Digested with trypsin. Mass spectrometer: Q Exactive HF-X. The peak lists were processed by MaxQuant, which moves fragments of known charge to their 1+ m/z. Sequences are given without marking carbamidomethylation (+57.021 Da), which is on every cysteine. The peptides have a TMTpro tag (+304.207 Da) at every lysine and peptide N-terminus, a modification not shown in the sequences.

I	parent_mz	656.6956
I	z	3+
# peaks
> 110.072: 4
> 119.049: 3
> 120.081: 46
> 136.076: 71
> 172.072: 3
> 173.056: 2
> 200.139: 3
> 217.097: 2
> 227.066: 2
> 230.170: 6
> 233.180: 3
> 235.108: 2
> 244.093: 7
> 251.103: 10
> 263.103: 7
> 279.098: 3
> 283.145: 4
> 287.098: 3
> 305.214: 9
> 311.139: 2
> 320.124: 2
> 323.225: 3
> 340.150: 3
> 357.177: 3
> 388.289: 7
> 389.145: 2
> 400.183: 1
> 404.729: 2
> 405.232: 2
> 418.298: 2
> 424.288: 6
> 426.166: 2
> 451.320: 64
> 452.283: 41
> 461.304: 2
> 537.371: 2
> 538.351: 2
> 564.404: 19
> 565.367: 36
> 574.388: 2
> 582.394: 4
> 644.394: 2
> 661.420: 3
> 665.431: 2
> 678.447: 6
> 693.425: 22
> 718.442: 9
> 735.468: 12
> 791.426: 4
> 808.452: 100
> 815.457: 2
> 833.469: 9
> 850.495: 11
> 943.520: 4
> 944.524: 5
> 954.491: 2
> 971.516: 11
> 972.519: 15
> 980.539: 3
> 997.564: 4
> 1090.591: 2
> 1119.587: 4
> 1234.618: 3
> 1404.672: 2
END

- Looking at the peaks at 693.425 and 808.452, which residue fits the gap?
  With a residue mass of 115.027, aspartate (D) matches the gap of 115.027.

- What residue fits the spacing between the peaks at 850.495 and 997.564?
  Taking the difference yields 147.069, in agreement with phenylalanine (F), residue mass 147.068.

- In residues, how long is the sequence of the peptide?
  It contains 11 residues.

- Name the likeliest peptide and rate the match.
  FLQDYFDGNLK
Assignment confidence: near certain, 99%

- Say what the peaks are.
  120.081 imm. F | 136.076 imm. Y | 172.072 int. GN | 173.056 int. DG | 235.108 int. FD-CO | 244.093 int. QD | 251.103 int. DY-CO | 263.103 int. FD | 279.098 int. DY | 283.145 int. YF-CO | 287.098 int. DGN | 305.214 tag ion | 311.139 int. YF | 320.124 int. FDG | 357.177 int. LQD | 400.183 int. DGNL | 424.288 a1 | 426.166 int. DYF | 451.320 y1 | 452.283 b1 | 537.371 a2 | 564.404 y2 | 565.367 b2 | 661.420 y3-NH3 | 665.431 a3 | 678.447 y3 | 693.425 b3 | 718.442 y4-NH3 | 735.468 y4 | 791.426 b4-NH3 | 808.452 b4 | 833.469 y5-NH3 | 850.495 y5 | 943.520 a5 | 954.491 b5-NH3 | 971.516 b5 | 980.539 y6-NH3 | 997.564 y6 | 1404.672 b9

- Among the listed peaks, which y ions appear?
  y1, y2, y3, y4, y5 and y6.

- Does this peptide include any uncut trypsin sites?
  It has none.